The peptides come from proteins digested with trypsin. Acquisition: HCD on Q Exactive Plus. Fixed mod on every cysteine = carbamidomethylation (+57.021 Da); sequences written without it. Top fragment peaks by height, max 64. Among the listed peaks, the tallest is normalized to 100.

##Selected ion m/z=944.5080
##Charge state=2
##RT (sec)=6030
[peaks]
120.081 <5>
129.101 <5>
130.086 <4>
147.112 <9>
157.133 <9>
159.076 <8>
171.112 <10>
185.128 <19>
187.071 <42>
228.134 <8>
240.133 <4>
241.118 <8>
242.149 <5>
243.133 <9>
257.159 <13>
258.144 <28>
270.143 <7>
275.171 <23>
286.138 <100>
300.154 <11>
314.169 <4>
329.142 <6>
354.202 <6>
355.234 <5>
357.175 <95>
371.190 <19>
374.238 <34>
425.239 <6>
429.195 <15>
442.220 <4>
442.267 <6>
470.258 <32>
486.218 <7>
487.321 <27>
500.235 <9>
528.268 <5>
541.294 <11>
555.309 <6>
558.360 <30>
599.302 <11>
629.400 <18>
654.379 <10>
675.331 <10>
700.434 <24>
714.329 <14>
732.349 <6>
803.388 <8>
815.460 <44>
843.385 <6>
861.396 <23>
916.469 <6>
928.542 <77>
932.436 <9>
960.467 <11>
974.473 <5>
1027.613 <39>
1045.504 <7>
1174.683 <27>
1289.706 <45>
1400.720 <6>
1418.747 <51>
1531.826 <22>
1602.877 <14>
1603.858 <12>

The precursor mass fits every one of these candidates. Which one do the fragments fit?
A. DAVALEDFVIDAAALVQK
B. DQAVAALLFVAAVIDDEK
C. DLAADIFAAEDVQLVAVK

Result: A, DAVALEDFVIDAAALVQK.

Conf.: 99%
Explained peaks:
* 147.112 = y1+
* 275.171 = y2+
* 374.238 = y3+
* 487.321 = y4+
* 558.360 = y5+
* 629.400 = y6+
* 700.434 = y7+
* 815.460 = y8+
* 928.542 = y9+
* 1027.613 = y10+
* 1174.683 = y11+
* 1289.706 = y12+
* 1418.747 = y13+
* 1531.826 = y14+
* 1602.877 = y15+
* 187.071 = b2+
* 286.138 = b3+
* 357.175 = b4+
* 470.258 = b5+
* 599.302 = b6+
* 714.329 = b7+
* 861.396 = b8+
* 960.467 = b9+
* 129.101 = y1-H2O+
* 130.086 = y1-NH3+
* 257.159 = y2-H2O+
* 843.385 = b8-H2O+
* 159.076 = a2+
* 258.144 = a3+
* 442.267 = a5+
* 157.133 = internal AL-CO
* 171.112 = internal AV
* 185.128 = internal AL
* 228.134 = internal VQ
* 242.149 = internal AVA
* 243.133 = internal LE
* 300.154 = internal IDA
* 314.169 = internal ALE
* 329.142 = internal DAAA
* 355.234 = internal AVAL
* 371.190 = internal IDAA
* 429.195 = internal ALED
* 120.081 = imm. F